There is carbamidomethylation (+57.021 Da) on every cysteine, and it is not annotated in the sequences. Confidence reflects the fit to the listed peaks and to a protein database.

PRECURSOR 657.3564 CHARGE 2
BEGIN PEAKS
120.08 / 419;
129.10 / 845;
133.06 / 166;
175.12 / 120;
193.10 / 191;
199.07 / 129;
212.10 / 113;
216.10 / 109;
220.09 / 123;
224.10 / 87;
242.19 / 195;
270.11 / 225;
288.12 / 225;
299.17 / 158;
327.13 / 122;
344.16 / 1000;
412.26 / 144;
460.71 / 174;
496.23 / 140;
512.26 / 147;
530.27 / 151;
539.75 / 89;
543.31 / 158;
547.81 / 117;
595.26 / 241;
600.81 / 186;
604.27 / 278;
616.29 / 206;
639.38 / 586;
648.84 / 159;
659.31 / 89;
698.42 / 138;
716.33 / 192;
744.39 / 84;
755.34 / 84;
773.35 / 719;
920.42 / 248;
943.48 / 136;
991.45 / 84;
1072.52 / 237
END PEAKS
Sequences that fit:
1. IKEQAKPIADSN (0.99)
Modifications: none
Molecular formula: C56H96N16O20
Calculated mass: 1312.6987 Da
Precursor mass error: -0.3 ppm
Explained intensity: 19%
Observed mass: 1312.698 Da
Fragment ions:
133.06	y1
220.09	y2
242.19	b2
547.81	b10++
600.81	y11++
616.29	y6
648.84	prec-NH3++
698.42	b6
744.39	y7
943.48	y9
1072.52	y10

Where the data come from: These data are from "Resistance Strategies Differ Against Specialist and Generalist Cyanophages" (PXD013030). Sample conditions: organism: Synechococcus; treatment: cyanophage infection. Proteolysis: trypsin. The instrument in this experiment was Q Exactive; ions were fragmented by HCD.